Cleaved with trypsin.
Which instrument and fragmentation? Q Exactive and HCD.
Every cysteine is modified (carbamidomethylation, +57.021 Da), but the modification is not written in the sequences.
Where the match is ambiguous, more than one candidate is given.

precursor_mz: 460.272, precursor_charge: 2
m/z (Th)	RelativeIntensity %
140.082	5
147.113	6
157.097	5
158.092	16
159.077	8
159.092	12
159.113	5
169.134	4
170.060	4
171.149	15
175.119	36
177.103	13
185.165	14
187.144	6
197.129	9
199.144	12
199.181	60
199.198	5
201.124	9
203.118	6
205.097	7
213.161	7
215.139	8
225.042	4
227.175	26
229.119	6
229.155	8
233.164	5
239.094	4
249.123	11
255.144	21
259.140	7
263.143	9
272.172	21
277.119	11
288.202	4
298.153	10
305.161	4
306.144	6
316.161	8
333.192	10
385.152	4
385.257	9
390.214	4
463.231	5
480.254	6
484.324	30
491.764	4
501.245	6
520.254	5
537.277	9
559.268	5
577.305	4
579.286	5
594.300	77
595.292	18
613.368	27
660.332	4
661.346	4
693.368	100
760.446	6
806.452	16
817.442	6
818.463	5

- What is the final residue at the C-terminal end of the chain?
  R = arginine.

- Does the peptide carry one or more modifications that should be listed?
  No, none to report.

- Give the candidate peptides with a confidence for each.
  ILVGGFGTR (confidence 0.99)

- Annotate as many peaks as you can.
  internal VG (157.10), y1-NH3 (158.09), internal GT (159.08), y1 (175.12), internal GF-CO (177.10), internal LV-CO (185.17), a2 (199.18), internal GF (205.10), internal LV (213.16), b2 (227.18), y2-NH3 (259.14), internal FGT (306.14), y3-NH3 (316.16), y3 (333.19), y4-NH3 (463.23), y4 (480.25), y5-NH3 (520.25), y5 (537.28), y6 (594.30), y7 (693.37), y8 (806.45)

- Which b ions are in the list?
  b2.

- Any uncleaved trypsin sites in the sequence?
  Count: 0.

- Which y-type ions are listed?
  y1, y3, y4, y5, y6, y7 and y8.